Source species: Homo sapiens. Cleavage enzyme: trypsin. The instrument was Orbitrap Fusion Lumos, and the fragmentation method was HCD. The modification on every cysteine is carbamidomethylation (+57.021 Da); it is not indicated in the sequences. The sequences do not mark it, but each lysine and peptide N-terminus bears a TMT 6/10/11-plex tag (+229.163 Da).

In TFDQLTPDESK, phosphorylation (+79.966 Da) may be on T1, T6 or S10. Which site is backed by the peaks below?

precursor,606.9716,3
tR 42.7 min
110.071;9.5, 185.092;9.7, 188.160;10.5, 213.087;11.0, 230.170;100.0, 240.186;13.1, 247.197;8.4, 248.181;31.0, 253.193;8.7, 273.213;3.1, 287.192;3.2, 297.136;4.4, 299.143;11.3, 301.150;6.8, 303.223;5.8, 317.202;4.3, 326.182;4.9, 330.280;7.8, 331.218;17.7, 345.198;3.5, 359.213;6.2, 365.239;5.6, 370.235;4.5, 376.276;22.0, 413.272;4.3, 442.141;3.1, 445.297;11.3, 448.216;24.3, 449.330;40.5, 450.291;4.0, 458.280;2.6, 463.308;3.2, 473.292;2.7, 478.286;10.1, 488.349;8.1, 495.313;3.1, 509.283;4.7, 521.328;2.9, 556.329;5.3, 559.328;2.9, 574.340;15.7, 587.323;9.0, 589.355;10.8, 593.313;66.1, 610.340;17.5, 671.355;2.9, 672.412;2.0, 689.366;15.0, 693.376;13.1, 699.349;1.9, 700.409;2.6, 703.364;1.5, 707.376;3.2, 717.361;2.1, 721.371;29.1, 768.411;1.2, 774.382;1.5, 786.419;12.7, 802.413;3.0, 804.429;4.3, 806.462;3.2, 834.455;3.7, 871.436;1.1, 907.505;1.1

The signal assigned to y2 at 463.308, y4 at 707.376 and y5 at 804.429 is compatible with T6 and not with S10. Compatible with b1 at 331.218, b3 at 593.313 and b4 at 721.371: T6. Not compatible: T1. The modified residue is T6: TFDQLT[Phospho]PDESK.

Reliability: 0.95
Annotated peaks: 230.170 -> intact tag | 303.223 -> a1 | 331.218 -> b1 | 376.276 -> y1 | 445.297 -> y2-H2O | 450.291 -> a2 | 463.308 -> y2 | 478.286 -> b2 | 574.340 -> y3-H2O | 593.313 -> b3 | 689.366 -> y4-H2O | 693.376 -> a4 | 703.364 -> b4-H2O | 707.376 -> y4 | 721.371 -> b4 | 786.419 -> y5-H2O | 804.429 -> y5 | 806.462 -> a5 | 834.455 -> b5